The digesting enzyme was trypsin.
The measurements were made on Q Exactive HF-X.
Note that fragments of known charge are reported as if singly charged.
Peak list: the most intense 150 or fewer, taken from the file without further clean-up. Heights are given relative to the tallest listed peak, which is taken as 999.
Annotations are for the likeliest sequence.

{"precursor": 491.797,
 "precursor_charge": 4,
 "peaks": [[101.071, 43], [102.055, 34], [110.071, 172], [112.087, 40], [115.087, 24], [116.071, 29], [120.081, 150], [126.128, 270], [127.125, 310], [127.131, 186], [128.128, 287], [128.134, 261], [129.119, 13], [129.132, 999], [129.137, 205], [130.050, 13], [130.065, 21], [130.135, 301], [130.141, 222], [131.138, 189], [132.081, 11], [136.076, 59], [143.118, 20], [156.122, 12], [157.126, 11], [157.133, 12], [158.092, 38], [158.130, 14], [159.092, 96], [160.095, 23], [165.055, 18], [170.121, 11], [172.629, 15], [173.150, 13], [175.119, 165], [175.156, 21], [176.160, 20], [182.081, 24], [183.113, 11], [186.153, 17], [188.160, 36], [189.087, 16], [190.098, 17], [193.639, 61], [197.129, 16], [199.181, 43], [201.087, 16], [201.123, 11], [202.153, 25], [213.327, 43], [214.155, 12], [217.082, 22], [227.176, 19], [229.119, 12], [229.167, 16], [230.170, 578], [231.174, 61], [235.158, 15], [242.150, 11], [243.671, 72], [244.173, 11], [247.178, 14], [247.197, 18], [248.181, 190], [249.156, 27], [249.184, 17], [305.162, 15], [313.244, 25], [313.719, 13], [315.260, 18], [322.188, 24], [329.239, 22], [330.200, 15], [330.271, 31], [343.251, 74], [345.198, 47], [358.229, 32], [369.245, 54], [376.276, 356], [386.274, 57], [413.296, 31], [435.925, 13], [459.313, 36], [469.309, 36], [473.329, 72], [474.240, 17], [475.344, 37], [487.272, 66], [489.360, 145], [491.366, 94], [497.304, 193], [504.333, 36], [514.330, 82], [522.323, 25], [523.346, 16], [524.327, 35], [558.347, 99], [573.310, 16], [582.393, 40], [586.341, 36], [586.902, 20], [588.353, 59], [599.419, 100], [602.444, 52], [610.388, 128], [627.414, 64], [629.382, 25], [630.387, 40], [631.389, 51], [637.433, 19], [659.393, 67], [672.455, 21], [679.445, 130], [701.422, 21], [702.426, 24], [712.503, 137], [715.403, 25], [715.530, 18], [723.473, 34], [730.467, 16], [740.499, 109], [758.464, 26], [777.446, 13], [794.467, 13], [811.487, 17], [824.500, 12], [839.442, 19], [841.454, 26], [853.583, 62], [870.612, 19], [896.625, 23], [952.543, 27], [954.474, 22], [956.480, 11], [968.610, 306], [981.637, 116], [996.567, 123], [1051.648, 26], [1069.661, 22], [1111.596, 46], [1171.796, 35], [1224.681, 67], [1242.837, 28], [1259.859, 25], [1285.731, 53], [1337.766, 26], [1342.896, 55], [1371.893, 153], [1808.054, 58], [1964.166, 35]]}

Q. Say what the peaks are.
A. 175.119 = y1 | 322.188 = y2 | 679.445 = y3 | 794.467 = y4 | 996.567 = y6 | 1111.596 = y7 | 1224.681 = y8 | 1337.766 = y9 | 386.274 = b1 | 193.639 = b1^2 | 514.330 = b2 | 627.414 = b3 | 740.499 = b4 | 853.583 = b5 | 968.610 = b6 | 1069.661 = b7 | 1285.731 = b9 | 158.092 = y1-NH3 | 305.162 = y2-NH3 | 777.446 = y4-NH3 | 497.304 = b2-NH3 | 249.156 = b2-NH3^2 | 610.388 = b3-NH3 | 723.473 = b4-NH3 | 1051.648 = b7-H2O | 599.419 = a3 | 712.503 = a4 | 1964.166 = precursor | 101.071 = immonium Q | 112.087 = immonium R-NH3 | 120.081 = immonium F | 230.170 = tag ion | 126.128 = reporter | 127.125 = reporter | 127.131 = reporter | 128.128 = reporter | 128.134 = reporter | 129.132 = reporter | 129.137 = reporter | 130.135 = reporter | 130.141 = reporter | 131.138 = reporter | 231.174 = tag ion isotope

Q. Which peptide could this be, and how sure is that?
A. (+229.16)-RQLLLDTTDK(+229.16)FR (confidence 0.99)

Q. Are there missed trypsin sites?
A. Uncut after R1 and K10; total 2.